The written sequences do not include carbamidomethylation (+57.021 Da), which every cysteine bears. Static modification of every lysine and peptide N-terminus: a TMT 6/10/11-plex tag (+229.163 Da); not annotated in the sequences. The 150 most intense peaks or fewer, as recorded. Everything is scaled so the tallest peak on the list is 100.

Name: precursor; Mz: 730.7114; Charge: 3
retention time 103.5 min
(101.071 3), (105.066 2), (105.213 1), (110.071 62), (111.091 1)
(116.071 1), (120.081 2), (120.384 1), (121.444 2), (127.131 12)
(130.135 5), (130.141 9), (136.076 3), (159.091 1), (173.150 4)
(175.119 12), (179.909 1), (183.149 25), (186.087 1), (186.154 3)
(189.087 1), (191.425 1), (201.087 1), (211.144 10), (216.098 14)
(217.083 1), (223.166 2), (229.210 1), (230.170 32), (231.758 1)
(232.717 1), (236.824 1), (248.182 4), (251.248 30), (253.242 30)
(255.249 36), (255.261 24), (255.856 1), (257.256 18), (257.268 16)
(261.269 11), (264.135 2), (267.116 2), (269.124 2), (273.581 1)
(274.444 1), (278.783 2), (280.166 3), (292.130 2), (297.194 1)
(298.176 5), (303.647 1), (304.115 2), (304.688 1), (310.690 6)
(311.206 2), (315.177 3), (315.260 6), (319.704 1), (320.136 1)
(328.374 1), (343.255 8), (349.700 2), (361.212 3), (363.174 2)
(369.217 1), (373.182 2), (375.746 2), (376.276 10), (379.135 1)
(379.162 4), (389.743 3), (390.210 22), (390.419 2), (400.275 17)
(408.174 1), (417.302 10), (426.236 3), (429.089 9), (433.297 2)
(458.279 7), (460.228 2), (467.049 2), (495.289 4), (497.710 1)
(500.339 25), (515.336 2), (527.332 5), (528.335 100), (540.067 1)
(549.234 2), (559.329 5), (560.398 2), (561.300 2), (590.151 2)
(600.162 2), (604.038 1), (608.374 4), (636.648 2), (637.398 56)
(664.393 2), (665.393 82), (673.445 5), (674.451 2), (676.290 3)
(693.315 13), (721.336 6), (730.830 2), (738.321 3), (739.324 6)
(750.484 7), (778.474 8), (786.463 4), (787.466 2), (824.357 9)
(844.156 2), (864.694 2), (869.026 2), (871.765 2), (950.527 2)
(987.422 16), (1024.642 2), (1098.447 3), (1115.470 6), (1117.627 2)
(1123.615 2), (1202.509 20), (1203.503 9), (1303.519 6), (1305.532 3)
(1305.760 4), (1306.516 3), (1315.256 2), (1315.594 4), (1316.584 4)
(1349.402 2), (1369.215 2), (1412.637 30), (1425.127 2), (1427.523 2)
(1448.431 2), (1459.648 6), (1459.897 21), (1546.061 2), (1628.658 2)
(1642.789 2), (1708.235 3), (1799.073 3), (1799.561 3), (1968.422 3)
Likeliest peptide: LGQHIPISQYMSTDSQR [99%]
Chemical formula: C91[13C]4H153N26[15N]O30S | Calculated monoisotopic mass: 2189.1102 Da | Error: +1.0 ppm | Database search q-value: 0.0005 | Protein: carnitine O-palmitoyltransferase (A0A3Q2D2D2) | Organism: Cyprinodon variegatus | Neutral mass: 2189.112 Da
Interpreted peaks: {"101.07": "Q immonium", "110.07": "H immonium", "127.13": "tag reporter", "130.14": "tag reporter", "130.14": "tag reporter", "136.08": "Y immonium", "175.12": "y1", "183.15": "internal IP-CO", "186.09": "internal GQ", "189.09": "internal ST", "211.14": "internal IP", "216.10": "internal SQ", "217.08": "internal TD", "230.17": "cleaved tag", "264.14": "internal QY-CO", "280.17": "internal PIS-H2O", "292.13": "internal QY", "298.18": "internal PIS", "303.65": "y5++", "304.12": "internal STD", "315.26": "a1", "343.26": "b1", "373.18": "y3-NH3", "379.16": "internal SQY", "389.74": "b5++", "390.21": "y3", "400.28": "b2", "426.24": "internal PISQ", "500.34": "a3", "528.34": "b3", "549.23": "y9-H2O++", "637.40": "a4", "665.39": "b4", "676.29": "y6-NH3", "693.32": "y6", "750.48": "a5", "778.47": "b5", "824.36": "y7", "987.42": "y8", "1098.45": "y9-NH3", "1115.47": "y9", "1202.51": "y10", "1203.50": "y10 iso1", "1412.64": "y12"}

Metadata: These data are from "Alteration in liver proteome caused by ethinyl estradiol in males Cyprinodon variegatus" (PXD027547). Species: Cyprinodon variegatus. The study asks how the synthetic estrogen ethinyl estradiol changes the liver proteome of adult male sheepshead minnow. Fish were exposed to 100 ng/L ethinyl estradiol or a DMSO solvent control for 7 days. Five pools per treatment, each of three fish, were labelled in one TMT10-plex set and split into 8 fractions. Sample conditions: run type: fraction series; material: liver; sex: male; TMT mix: 5 ethinyl estradiol 100 ng/L pools and 5 solvent control (DMSO) pools; time: 7 days exposure. For digestion, trypsin was used. The instrument in this experiment was LTQ Orbitrap Elite.